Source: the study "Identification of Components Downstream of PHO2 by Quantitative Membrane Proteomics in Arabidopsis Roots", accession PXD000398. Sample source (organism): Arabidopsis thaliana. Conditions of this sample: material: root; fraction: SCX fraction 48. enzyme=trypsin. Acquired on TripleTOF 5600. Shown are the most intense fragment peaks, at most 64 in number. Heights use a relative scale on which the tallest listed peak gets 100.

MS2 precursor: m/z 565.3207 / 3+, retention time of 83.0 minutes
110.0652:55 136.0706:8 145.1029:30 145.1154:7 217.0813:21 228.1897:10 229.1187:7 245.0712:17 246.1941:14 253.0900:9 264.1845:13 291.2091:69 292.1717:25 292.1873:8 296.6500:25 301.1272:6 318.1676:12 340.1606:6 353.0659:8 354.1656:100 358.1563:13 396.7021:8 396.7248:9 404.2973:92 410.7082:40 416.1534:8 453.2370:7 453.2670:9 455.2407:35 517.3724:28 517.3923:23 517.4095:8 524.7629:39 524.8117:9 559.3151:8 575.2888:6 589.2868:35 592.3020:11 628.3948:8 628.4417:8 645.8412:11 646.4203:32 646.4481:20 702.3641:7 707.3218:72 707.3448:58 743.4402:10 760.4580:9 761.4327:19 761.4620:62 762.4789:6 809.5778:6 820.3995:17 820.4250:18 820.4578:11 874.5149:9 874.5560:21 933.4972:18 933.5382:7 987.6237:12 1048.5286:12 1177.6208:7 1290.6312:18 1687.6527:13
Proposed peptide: [+144.1021]-FYHDLIDELLK[+144.1021]
Certainty: 0.60
Also possible: [+144.1021]-FYHDLIDELIK[+144.1021] (0.40)
Measured neutral mass: 1692.940 Da
Interpreted peaks, assuming the first:
* 229.12 = int DL
* 253.09 = int HD
* 264.18 = a1
* 291.21 = y1
* 296.65 = b3^2+
* 301.13 = int YH
* 354.17 = b4^2+
* 404.30 = y2
* 410.71 = b5^2+
* 416.15 = int YHD
* 455.24 = b2
* 517.39 = y3
* 524.76 = b7^2+
* 559.32 = precursor-H2O^3+
* 589.29 = b8^2+
* 592.30 = b3
* 646.42 = y4
* 702.36 = b10^2+
* 707.32 = b4
* 743.44 = y5-H2O
* 761.46 = y5
* 820.40 = b5
* 933.50 = b6
* 987.62 = y7
* 1048.53 = b7
* 1290.63 = b9